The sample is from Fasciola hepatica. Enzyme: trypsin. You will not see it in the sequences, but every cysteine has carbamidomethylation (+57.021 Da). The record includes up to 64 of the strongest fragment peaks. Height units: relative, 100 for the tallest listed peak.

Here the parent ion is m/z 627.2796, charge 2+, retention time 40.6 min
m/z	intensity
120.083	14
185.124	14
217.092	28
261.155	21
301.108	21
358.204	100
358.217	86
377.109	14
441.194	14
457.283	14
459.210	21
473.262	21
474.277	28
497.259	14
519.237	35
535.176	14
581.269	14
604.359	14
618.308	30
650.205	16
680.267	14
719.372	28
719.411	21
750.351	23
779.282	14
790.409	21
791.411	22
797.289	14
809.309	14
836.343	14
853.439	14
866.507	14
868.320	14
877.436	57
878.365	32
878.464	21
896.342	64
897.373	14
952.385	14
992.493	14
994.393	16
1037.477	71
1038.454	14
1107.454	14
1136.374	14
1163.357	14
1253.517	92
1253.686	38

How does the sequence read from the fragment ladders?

Precursor m/z = 627.2796, charge = 2+, neutral mass = 1252.545 Da.

The y series goes from the C-terminus, and its starting value is water plus a proton (19.018):
y2 261.155: +242.137 = a gap consistent with E + L/I, or K + N
y3 358.204: +97.049 = P
y4 457.283: +99.079 = V
y6 719.372: +262.089 = a gap consistent with D + F, or M + M
y7 790.409: +71.037 = A
y8 877.436: +87.027 = S
y9 1037.477: +160.041 = C(+57.02)
The whole peptide (MH+) lies 216.07 above the last y ion, matching a gap consistent with D + T, or E + S

In the b series, reading runs from the N-terminus and begins at a proton (1.007):
b? 377.109: +376.102 = a gap (residues unknown)
b? 535.176: +158.067 = a gap consistent with A + S, or G + T
b? 650.205: +115.029 = D
b? 797.289: +147.084 = F
b? 896.342: +99.053 = V
b? 1107.454: +211.112 = a gap consistent with N + P
What remains between the final b ion and the whole peptide (MH+, less water)? 128.09 = K

b 1107.454 plus y 261.155 differs from the neutral mass plus two protons by 114.05 = N

These steps get as far as <216.07>CSADFVPNK, leaving the gaps open.

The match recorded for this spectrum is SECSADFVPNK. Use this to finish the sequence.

- SE: calculated 216.075, observed 216.07
Calculated mass 1252.539 Da; observed 1252.545 Da.

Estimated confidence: 0.99
Labelled peaks: y2 +NK 261.155, y3 +P 358.204, y4 +V 457.283, y6 +DF 719.372, y7 +A 790.409, y8 +S 877.436, y9 +C 1037.477, y9++ 519.237, b3 +SEC 377.109, b5 +SA 535.176, b6 +D 650.205, b7 +F 797.289, b8 +V 896.342, b10 +PN 1107.454, b7-H2O 779.282, immonium F 120.083, y7 isotope 791.411